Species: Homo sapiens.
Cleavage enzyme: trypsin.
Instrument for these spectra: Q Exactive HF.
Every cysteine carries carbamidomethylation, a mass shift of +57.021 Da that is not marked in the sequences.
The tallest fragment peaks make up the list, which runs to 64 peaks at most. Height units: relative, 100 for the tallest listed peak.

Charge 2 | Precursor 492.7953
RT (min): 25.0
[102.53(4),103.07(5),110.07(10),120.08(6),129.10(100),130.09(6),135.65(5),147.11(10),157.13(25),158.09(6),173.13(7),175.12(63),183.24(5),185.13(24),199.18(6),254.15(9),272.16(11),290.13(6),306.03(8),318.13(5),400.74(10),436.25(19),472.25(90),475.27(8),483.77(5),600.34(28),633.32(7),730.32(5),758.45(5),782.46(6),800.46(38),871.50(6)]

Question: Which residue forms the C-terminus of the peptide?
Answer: R, arginine.

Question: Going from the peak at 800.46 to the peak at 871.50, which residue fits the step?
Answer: Gap of 71.04 observed, consistent with residue mass 71.04 for alanine (A).

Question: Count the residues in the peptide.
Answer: Peptide length = 9 residues.

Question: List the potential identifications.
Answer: LASLKPAER
Assignment confidence: 0.99

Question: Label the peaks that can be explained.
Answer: {"175.12": "y1", "472.25": "y4", "600.34": "y5", "800.46": "y7", "400.74": "y7 2+", "871.50": "y8", "436.25": "y8 2+", "185.13": "b2", "272.16": "b3", "158.09": "y1-NH3", "782.46": "y7-H2O", "254.15": "b3-H2O", "157.13": "a2"}

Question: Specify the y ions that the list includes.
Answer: y1, y4, y5, y7 and y8.